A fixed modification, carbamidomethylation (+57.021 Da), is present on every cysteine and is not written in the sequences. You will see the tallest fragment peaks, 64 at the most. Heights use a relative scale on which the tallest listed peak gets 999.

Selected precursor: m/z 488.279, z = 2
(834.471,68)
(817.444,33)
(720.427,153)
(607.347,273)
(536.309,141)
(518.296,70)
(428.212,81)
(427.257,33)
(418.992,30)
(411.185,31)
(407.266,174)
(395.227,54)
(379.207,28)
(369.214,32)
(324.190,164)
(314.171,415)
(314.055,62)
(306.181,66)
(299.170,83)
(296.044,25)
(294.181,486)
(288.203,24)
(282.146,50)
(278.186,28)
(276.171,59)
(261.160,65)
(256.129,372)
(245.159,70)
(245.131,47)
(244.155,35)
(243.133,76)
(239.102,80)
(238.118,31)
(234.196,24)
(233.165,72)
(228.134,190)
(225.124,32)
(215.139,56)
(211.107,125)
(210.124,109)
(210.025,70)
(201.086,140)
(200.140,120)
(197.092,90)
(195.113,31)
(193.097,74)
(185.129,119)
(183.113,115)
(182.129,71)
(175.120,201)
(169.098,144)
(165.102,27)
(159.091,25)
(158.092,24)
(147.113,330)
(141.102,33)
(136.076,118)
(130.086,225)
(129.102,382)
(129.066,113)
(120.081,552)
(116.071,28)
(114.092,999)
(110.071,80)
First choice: [+42.0106]-VNLAELFK
Estimated probability: 99%
Mods: acetylation on the N-terminus | Molecular formula: C46H74N10O13 | Monoisotopic mass: 974.5437 Da | Explained intensity: 71% | Measured neutral mass: 974.543 Da | Order not fixed by the main ion series: none
Assigned peaks: 147.11 = y1, 294.18 = y2, 407.27 = y3, 536.31 = y4, 607.35 = y5, 720.43 = y6, 834.47 = y7, 256.13 = b2, 369.21 = b3, 129.10 = y1-H2O, 130.09 = y1-NH3, 276.17 = y2-H2O, 518.30 = y4-H2O, 817.44 = y7-NH3, 238.12 = b2-H2O, 239.10 = b2-NH3, 114.09 = a1, 228.13 = a2, 185.13 = internal-LA, 201.09 = internal-AE, 215.14 = internal-EL-CO, 225.12 = internal-EL-H2O, 233.17 = internal-LF-CO, 243.13 = internal-EL, 261.16 = internal-LF, 299.17 = internal-NLA, 314.17 = internal-LAE, 427.26 = internal-LAEL, 428.21 = internal-NLAE, 120.08 = immonium F

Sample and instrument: Sample species: Homo sapiens. Experimental condition: material: ejaculated spermatozoa. Protease for the digest: trypsin. Dissociation method: HCD.